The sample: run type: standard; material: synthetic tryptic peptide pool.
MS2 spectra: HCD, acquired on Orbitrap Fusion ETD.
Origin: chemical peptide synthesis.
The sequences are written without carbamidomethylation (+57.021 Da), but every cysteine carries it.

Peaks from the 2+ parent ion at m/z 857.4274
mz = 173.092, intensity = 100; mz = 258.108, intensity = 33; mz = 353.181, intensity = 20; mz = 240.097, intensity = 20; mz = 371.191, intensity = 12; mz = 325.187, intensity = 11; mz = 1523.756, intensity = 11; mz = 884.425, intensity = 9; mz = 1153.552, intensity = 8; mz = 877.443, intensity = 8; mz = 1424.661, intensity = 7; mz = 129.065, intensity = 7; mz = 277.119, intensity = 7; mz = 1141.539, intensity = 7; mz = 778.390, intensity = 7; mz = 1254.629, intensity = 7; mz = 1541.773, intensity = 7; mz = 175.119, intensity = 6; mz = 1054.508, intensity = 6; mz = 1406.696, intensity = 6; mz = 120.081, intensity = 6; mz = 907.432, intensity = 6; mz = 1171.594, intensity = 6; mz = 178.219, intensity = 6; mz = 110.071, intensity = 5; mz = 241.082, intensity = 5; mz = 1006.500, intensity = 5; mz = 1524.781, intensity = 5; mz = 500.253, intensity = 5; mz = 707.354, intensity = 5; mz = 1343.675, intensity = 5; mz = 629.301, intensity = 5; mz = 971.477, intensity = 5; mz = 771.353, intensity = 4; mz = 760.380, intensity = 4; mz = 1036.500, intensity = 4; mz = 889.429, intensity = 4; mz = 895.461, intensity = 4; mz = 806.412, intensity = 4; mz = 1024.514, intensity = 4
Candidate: EQIFEASQAHLSTVPG
Match confidence: probable, 90%
Mods: none
Calculated monoisotopic mass: 1712.8370 Da
Precursor error: +1.9 ppm
Backbone bonds with an ion: 5 of 15
Order not fixed by the main ion series: E1-Q2, F4-H10, S12-V14, P15-G16
Peak assignments: {"110.071": "H immonium", "120.081": "F immonium", "173.092": "y2", "240.097": "b2-H2O", "241.082": "b2-NH3", "258.108": "b2", "277.119": "int FE", "353.181": "b3-H2O", "371.191": "b3", "500.253": "b4-H2O", "629.301": "b5-H2O", "771.353": "b14 2+", "1141.539": "b10", "1254.629": "b11", "1343.675": "y13", "1424.661": "b13-H2O", "1523.756": "b14-H2O", "1524.781": "b14-NH3", "1541.773": "b14"}